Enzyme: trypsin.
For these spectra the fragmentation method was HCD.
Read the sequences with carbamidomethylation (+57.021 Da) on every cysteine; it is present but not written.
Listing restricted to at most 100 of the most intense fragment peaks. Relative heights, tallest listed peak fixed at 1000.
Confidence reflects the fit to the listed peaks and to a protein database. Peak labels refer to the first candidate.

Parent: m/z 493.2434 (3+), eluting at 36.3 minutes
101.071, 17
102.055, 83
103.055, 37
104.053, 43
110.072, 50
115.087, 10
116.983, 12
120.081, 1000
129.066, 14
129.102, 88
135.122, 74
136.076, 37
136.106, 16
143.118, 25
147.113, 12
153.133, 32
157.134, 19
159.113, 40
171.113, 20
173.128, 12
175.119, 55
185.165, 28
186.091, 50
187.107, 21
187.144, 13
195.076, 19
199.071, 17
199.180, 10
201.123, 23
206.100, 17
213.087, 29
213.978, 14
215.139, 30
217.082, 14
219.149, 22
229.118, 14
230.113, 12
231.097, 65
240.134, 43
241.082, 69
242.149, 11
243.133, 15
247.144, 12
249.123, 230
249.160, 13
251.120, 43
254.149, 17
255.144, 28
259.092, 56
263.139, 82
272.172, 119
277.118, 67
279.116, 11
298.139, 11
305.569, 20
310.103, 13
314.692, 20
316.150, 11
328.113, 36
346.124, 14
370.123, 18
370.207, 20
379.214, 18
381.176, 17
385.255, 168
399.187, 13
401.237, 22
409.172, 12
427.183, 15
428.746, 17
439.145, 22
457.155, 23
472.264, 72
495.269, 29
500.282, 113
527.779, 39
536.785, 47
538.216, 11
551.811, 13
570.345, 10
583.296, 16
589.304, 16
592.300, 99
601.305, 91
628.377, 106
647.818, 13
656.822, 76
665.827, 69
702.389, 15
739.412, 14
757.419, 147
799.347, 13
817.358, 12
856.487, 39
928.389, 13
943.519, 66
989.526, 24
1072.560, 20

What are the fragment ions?
immonium E 102.055
immonium F 120.081
internal SV-CO 159.113
y1+ 175.119
internal SV 187.107
internal ES-H2O 199.071
internal VE-CO 201.123
internal ES 217.082
internal VE 229.118
internal EE-CO 231.097
internal EE-H2O 241.082
a2+ 249.123
y2-NH3+ 255.144
internal EE 259.092
y2+ 272.172
b2+ 277.118
internal ESV-H2O 298.139
y5++ 314.692
internal ESV 316.150
internal EES-H2O 328.113
internal EES 346.124
y6-H2O++ 370.207
y6++ 379.214
y3+ 385.255
y7++ 428.746
y8++ 472.264
y4+ 500.282
y9-H2O++ 527.779
y9++ 536.785
y10-H2O++ 592.300
y10++ 601.305
y5+ 628.377
y11-H2O++ 656.822
y11++ 665.827
y6-H2O+ 739.412
y6+ 757.419
y7+ 856.487
y8+ 943.519
y9+ 1072.560

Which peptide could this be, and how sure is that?
FEEESVEKDIPR [0.99]

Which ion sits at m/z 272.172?
The m/z 272.172 peak is y2+, meaning the last 2 residues (PR), charge 1+.